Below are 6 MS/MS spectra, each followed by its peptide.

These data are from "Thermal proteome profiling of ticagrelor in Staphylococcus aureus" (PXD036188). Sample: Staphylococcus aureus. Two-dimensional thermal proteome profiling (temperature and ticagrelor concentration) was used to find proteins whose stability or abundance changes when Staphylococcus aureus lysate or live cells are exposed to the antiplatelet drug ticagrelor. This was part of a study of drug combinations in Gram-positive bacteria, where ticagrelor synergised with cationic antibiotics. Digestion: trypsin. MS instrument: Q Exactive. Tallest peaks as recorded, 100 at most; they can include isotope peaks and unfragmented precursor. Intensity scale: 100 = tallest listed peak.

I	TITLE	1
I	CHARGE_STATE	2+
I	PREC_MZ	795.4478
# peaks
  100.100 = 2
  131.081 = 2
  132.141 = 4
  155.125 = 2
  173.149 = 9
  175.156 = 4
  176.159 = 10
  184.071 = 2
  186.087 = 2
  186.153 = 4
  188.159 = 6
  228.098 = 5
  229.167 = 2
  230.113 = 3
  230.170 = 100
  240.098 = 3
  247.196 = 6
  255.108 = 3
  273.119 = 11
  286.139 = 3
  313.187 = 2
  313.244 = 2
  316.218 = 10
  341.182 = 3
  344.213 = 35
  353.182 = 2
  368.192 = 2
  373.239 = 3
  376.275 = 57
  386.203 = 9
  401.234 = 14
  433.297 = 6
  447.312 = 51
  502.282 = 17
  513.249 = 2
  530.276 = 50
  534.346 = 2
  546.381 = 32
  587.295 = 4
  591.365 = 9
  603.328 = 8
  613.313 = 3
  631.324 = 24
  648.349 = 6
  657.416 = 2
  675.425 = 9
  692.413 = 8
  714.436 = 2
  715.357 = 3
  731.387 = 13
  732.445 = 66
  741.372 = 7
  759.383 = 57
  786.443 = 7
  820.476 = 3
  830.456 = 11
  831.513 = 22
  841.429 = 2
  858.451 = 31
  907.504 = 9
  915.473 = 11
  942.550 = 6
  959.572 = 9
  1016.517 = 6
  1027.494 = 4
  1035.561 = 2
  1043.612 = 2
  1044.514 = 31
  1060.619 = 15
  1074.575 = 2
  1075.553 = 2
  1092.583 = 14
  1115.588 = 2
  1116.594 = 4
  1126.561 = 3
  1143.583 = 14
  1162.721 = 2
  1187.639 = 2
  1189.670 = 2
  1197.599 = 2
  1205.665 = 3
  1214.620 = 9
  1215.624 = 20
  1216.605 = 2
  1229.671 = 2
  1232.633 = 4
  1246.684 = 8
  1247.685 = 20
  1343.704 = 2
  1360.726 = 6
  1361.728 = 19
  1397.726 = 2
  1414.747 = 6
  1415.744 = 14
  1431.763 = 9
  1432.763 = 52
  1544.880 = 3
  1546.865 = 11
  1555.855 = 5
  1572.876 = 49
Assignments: 376.275 y1, 447.312 y2, 546.381 y3, 675.425 y4, 732.445 y5, 831.513 y6, 959.572 y7, 1060.619 y8, 1189.670 y9, 1246.684 y10, 344.213 b1, 401.234 b2, 530.276 b3, 631.324 b4, 759.383 b5, 858.451 b6, 915.473 b7, 1044.514 b8, 1143.583 b9, 1214.620 b10, 657.416 y4-H2O, 714.436 y5-H2O, 942.550 y7-NH3, 513.249 b3-NH3, 613.313 b4-H2O, 741.372 b5-H2O, 841.429 b6-NH3, 1027.494 b8-NH3, 1126.561 b9-NH3, 1197.599 b10-NH3, 316.218 a1, 373.239 a2, 502.282 a3, 603.328 a4, 731.387 a5, 830.456 a6, 1016.517 a8, 1115.588 a9, 786.443 precursor-H2O++, 230.113 int TQ, 286.139 int VGE, 386.203 int TQVG, 230.170 whole tag
Plausible peptides:
1. (+229.16)-NGETQVGEVAK(+229.16) (confidence 99%)
Theoretical neutral mass: 1588.8826 Da | Precursor error: -1.0 ppm | Backbone bonds with an ion: 10 of 10 | Protein's organism: Staphylococcus aureus | Order taken from the database: none

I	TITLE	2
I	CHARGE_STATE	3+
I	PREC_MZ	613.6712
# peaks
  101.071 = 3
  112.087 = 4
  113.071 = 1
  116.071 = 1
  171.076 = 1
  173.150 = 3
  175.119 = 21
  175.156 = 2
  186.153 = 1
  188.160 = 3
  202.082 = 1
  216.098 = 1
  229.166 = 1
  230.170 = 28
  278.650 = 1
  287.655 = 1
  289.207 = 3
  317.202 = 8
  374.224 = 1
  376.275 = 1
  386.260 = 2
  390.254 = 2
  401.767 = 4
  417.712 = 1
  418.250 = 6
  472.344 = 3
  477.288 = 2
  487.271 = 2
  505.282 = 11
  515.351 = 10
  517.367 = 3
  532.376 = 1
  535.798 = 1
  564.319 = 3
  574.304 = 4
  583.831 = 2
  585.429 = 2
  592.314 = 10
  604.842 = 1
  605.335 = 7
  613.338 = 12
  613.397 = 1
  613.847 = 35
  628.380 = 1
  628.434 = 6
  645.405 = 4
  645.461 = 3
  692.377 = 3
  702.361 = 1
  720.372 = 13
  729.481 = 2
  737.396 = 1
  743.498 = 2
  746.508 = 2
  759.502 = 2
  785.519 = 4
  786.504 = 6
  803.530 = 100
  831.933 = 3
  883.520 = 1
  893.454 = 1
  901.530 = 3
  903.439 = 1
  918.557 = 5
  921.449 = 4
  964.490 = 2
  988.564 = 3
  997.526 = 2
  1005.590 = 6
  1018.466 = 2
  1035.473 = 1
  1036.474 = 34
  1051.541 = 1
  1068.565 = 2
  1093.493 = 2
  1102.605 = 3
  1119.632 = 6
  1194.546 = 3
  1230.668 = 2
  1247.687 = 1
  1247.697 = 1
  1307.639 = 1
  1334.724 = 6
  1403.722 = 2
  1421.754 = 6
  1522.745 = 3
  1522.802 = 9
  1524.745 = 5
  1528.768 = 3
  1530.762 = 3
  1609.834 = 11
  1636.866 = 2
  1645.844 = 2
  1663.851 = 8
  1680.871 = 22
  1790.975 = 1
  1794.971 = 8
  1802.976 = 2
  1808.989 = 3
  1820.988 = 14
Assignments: 175.119 y1, 532.376 y2, 645.461 y3, 746.508 y4, 803.530 y5, 918.557 y6, 1005.590 y7, 1119.632 y8, 1247.687 y9, 1334.724 y10, 1421.754 y11, 1522.802 y12, 317.202 b1, 418.250 b2, 505.282 b3, 592.314 b4, 720.372 b5, 921.449 b7, 1036.474 b8, 1093.493 b9, 1194.546 b10, 1307.639 b11, 515.351 y2-NH3, 628.434 y3-NH3, 729.481 y4-NH3, 785.519 y5-H2O, 786.504 y5-NH3, 901.530 y6-NH3, 988.564 y7-NH3, 1102.605 y8-NH3, 1230.668 y9-NH3, 487.271 b3-H2O, 574.304 b4-H2O, 702.361 b5-H2O, 903.439 b7-H2O, 1018.466 b8-H2O, 289.207 a1, 390.254 a2, 477.288 a3, 564.319 a4, 692.377 a5, 893.454 a7, 202.082 int NS, 216.098 int SQ, 101.071 imm. Q, 112.087 imm. R-NH3, 230.170 whole tag
Plausible peptides:
1. (+229.16)-STSSQNSDGTIK(+229.16)R (confidence 99%)
Theoretical neutral mass: 1837.9899 Da | Precursor error: +1.0 ppm | Backbone bonds with an ion: 12 of 12 | Order taken from the database: none

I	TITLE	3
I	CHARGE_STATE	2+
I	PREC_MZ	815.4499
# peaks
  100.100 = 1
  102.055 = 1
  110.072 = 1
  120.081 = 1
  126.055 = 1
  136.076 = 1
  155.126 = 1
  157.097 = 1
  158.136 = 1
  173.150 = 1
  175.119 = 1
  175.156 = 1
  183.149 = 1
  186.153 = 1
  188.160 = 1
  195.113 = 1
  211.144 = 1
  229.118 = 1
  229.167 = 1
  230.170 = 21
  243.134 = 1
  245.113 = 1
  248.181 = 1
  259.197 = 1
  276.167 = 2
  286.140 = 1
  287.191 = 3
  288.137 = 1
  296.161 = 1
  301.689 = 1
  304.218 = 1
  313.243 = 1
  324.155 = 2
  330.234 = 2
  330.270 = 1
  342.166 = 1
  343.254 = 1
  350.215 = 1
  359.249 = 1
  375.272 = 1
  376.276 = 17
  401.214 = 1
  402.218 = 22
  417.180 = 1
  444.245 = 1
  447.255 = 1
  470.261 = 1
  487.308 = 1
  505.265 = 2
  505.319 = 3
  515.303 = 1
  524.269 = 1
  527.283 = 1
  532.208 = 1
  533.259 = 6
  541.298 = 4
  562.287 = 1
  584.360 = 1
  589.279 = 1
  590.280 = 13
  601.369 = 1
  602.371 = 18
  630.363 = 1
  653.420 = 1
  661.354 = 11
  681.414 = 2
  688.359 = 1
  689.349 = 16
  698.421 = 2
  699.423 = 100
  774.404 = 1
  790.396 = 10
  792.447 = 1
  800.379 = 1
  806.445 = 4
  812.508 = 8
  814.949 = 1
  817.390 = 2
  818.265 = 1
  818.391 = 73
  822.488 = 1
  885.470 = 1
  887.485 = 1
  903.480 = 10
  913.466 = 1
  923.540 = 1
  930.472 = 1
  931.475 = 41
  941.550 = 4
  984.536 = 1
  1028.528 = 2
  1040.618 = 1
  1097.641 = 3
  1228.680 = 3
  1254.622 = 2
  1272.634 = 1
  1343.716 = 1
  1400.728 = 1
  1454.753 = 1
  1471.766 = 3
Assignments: 376.276 y1, 505.319 y2, 602.371 y3, 699.423 y4, 812.508 y5, 941.550 y6, 1040.618 y7, 1097.641 y8, 1228.680 y9, 1343.716 y10, 287.191 b1, 402.218 b2, 533.259 b3, 590.280 b4, 689.349 b5, 818.391 b6, 931.475 b7, 1028.528 b8, 1254.622 b10, 359.249 y1-NH3, 487.308 y2-H2O, 584.360 y3-H2O, 681.414 y4-H2O, 923.540 y6-H2O, 800.379 b6-H2O, 913.466 b7-H2O, 259.197 a1, 505.265 a3, 562.287 a4, 661.354 a5, 790.396 a6, 903.480 a7, 806.445 precursor-H2O++, 157.097 int GV, 183.149 int IP-CO, 195.113 int PP, 211.144 int IP, 229.118 int VE, 243.134 int EI, 286.140 int GVE, 288.137 int MGV, 324.155 int PPE, 417.180 int MGVE, 102.055 imm. E, 230.170 whole tag
Plausible peptides:
1. (+229.16)-GDMGVEIPPEK(+229.16) (confidence 99%)
Theoretical neutral mass: 1628.8849 Da | Precursor error: +0.2 ppm | Backbone bonds with an ion: 10 of 10 | Protein's organism: Staphylococcus aureus | Order taken from the database: none

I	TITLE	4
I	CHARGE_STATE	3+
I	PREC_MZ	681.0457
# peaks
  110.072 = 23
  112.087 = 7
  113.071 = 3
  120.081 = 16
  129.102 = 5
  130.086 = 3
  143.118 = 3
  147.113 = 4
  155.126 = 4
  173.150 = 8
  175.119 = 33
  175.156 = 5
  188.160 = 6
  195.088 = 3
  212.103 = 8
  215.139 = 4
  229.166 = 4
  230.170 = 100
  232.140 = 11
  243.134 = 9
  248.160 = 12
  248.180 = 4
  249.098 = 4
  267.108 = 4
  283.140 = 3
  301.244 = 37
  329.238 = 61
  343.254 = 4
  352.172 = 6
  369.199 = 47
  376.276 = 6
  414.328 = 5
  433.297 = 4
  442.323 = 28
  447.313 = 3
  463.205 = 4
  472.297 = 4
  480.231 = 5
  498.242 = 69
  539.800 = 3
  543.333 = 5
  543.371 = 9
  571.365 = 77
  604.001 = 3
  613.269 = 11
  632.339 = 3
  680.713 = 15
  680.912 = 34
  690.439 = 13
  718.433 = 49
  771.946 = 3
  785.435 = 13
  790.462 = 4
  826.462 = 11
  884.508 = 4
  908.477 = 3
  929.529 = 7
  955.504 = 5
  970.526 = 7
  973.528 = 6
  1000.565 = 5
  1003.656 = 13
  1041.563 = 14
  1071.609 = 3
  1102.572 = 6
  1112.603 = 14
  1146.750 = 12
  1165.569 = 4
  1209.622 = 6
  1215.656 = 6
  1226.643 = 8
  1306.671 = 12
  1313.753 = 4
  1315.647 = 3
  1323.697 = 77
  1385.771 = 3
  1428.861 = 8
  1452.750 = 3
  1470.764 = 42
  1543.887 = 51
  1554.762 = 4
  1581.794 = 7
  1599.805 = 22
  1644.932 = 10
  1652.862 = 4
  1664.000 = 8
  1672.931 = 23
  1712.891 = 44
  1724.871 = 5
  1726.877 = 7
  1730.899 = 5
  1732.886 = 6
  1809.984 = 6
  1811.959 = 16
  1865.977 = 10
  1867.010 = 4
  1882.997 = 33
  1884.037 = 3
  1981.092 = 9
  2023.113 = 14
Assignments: 175.119 y1, 232.140 y2, 369.199 y3, 498.242 y4, 613.269 y5, 970.526 y6, 1041.563 y7, 1112.603 y8, 1226.643 y9, 1323.697 y10, 1470.764 y11, 1599.805 y12, 1712.891 y13, 329.238 b1, 442.323 b2, 571.365 b3, 718.433 b4, 929.529 b6, 1000.565 b7, 1071.609 b8, 1428.861 b9, 1543.887 b10, 1672.931 b11, 1809.984 b12, 1867.010 b13, 352.172 y3-NH3, 480.231 y4-H2O, 1209.622 y9-NH3, 1306.671 y10-NH3, 1452.750 y11-H2O, 1581.794 y12-H2O, 301.244 a1, 414.328 a2, 543.371 a3, 690.439 a4, 1644.932 a11, 195.088 int HG, 212.103 int PN, 215.139 int IE-CO, 243.134 int IE, 249.098 int EH-H2O, 267.108 int EH, 283.140 int PNA, 826.462 int PNAAK(+229.16)D, 110.072 imm. H, 112.087 imm. R-NH3, 120.081 imm. F, 230.170 whole tag
Plausible peptides:
1. (+229.16)-VIEFPNAAK(+229.16)DEHGR (confidence 99%)
Theoretical neutral mass: 2040.1158 Da | Precursor error: -0.3 ppm | Backbone bonds with an ion: 13 of 13 | Protein's organism: Staphylococcus aureus | Order taken from the database: none

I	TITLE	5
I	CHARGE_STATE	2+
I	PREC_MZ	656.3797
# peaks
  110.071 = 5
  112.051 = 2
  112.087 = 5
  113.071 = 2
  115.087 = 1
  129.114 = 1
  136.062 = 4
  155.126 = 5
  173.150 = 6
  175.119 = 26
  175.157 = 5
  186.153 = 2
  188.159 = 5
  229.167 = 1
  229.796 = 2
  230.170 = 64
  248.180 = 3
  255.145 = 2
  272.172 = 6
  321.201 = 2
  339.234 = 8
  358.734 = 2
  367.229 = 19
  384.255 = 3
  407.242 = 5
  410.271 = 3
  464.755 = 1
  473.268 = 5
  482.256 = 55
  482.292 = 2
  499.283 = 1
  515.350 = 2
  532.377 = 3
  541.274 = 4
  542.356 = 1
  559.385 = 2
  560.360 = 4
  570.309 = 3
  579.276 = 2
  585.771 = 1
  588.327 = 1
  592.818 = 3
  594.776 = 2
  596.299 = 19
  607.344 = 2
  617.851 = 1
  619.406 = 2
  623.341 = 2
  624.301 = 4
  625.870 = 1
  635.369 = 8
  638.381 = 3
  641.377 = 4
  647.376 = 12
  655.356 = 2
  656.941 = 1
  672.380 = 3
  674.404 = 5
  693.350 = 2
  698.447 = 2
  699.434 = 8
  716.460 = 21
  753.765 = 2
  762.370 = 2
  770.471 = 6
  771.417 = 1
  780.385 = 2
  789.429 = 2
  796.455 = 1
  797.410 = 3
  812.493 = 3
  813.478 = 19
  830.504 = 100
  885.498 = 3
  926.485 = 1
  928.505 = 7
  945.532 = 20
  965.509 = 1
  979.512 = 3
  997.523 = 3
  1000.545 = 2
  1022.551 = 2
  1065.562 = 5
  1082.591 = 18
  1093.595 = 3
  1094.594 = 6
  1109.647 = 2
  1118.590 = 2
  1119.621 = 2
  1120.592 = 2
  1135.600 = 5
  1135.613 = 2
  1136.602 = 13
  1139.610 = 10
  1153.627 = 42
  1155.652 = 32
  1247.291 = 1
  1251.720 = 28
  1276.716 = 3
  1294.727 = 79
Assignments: 175.119 y1, 532.377 y2, 619.406 y3, 716.460 y4, 358.734 y4++, 830.504 y5, 945.532 y6, 473.268 y6++, 367.229 b1, 482.256 b2, 596.299 b3, 693.350 b4, 780.385 b5, 515.350 y2-NH3, 698.447 y4-H2O, 699.434 y4-NH3, 812.493 y5-H2O, 813.478 y5-NH3, 407.242 y5-NH3++, 928.505 y6-NH3, 464.755 y6-NH3++, 579.276 b3-NH3, 762.370 b5-H2O, 1119.621 b6-H2O, 339.234 a1, 647.376 precursor-H2O++, 110.071 imm. H, 112.087 imm. R-NH3, 129.114 imm. R, 230.170 whole tag
Plausible peptides:
1. (+229.16)-HDNPSK(+229.16)R (confidence 99%)
Theoretical neutral mass: 1310.7461 Da | Precursor error: -0.9 ppm | Backbone bonds with an ion: 6 of 6 | Order taken from the database: none

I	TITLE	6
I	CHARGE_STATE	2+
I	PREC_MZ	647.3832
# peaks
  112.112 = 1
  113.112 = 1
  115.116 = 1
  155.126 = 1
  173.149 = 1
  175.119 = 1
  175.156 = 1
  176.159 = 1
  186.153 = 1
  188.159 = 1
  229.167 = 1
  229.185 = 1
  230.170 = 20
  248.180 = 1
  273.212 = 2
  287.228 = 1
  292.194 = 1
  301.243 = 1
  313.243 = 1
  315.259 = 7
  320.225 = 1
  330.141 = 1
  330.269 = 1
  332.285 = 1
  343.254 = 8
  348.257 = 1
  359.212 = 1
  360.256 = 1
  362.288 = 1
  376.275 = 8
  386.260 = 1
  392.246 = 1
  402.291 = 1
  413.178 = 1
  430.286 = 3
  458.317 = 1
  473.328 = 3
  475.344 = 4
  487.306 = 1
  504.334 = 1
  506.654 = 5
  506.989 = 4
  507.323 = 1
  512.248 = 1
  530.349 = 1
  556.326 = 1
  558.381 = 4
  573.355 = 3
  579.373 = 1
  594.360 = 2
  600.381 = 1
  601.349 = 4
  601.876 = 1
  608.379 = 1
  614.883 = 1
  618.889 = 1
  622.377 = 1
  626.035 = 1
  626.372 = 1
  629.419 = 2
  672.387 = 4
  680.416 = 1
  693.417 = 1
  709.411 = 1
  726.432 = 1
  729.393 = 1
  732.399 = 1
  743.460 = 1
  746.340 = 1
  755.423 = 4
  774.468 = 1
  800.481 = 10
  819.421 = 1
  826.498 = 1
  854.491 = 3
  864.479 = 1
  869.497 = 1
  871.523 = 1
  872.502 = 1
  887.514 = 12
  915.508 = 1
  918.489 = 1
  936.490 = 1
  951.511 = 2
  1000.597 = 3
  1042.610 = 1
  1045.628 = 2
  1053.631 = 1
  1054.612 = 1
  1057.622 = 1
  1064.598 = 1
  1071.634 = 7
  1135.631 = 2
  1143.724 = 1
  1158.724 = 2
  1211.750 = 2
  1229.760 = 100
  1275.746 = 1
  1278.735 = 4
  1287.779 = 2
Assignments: 376.275 y1, 475.344 y2, 622.377 y3, 693.417 y4, 864.479 y6, 951.511 y7, 343.254 b1, 430.286 b2, 487.306 b3, 601.349 b4, 672.387 b5, 819.421 b6, 918.489 b7, 458.317 y2-NH3, 558.381 y3-CH4SO, 629.419 y4-CH4SO, 743.460 y5-CH4SO, 800.481 y6-CH4SO, 887.514 y7-CH4SO, 755.423 b6-CH4SO, 854.491 b7-CH4SO, 315.259 a1, 402.291 a2, 573.355 a4, 230.170 whole tag
Plausible peptides:
1. (+229.16)-ISGNAM(+15.99)VK(+229.16) (confidence 99%)
Theoretical neutral mass: 1292.7528 Da | Precursor error: -0.7 ppm | Backbone bonds with an ion: 7 of 7 | Protein's organism: Staphylococcus aureus | Order taken from the database: none